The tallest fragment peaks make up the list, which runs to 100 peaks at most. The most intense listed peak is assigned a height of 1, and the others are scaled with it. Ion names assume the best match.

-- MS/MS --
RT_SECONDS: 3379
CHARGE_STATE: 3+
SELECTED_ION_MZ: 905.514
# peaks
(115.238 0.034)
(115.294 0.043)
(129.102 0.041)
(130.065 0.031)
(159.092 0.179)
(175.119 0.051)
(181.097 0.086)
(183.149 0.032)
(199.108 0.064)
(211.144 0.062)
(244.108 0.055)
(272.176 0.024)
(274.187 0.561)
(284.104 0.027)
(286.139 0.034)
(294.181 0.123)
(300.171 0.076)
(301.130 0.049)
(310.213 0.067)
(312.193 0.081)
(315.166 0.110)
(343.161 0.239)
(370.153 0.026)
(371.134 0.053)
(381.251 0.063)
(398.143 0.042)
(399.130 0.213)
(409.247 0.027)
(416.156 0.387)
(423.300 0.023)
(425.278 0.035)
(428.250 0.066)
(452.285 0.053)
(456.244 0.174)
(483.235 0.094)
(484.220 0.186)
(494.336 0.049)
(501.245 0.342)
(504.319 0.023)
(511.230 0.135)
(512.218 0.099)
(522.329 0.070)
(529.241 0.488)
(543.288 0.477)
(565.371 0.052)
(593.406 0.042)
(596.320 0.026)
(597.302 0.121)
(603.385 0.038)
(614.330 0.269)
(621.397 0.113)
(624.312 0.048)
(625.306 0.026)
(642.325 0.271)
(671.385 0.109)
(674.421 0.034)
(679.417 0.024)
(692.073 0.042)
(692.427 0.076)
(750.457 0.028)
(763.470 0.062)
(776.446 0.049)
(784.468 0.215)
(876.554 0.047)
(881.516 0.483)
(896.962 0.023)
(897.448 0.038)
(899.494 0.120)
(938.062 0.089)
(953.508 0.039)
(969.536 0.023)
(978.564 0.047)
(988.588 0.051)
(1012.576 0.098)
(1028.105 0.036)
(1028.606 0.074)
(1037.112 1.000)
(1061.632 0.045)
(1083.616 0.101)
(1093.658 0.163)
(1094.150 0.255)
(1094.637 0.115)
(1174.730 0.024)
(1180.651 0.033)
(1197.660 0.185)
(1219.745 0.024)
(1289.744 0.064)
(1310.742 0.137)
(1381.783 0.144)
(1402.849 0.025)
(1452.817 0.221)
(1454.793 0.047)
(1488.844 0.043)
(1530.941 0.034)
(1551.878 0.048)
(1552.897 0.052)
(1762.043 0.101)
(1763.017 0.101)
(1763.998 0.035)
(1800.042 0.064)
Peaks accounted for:
y_1	175.119
y_2	274.187
y_5	543.288
y_6	671.385
y_7	784.468
y_8	899.494
y_9	1012.576
y_10	1083.616
y_11	1197.660
y_12	1310.742
y_13	1381.783
y_14	1452.817
y_15	1551.878
y_15^2+	776.446
y_17^2+	881.516
y_18^2+	938.062
y_19^2+	988.588
y_20^2+	1037.112
y_21^2+	1093.658
b_2	244.108
b_3	301.130
b_4	416.156
b_5	529.241
b_6	642.325
b_9	953.508
y_20-H2O^2+	1028.105
b_4-H2O	398.143
b_5-H2O	511.230
b_6-H2O	624.312
a_5	501.245
a_6	614.330
internal PT-H2O	181.097
internal IP-CO	183.149
internal PT	199.108
internal IP	211.144
internal GDI	286.139
internal IPT-H2O	294.181
internal PLV	310.213
internal IPT	312.193
internal GGDI	343.161
internal PLVA	381.251
internal PTLP	409.247
internal LPLV	423.300
internal IIPT	425.278
internal PLVAA	452.285
internal PTLPL	522.329
internal PLVAAL	565.371
internal PTLPLV	621.397
W immonium	159.092
y_20-H2O^2+ isotope	1028.606
Peptide call: WGGDIIPTLPLVAALNALDLKPGDVR (confident)
PTMs: none
Intensity explained: 72%
Protein match: CHASE2 domain-containing protein (Amuc_1698, B2UM72)
Protein positions: 229-254
Precursor neutral mass: 2713.520 Da
Stretches of unproven order: W1-G2, P10-L11, P22-D24

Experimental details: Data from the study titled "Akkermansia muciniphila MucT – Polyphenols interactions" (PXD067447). The material is from Akkermansia muciniphila ATCC BAA-835. Recorded for this sample: strain: MucT (ATCC BAA-835); material: cells; medium: basal medium; treatment: vehicle control; time: 21 h. Enzyme used for proteolysis: trypsin. The mass spectrometer used was Orbitrap Exploris 480, with HCD as the fragmentation method.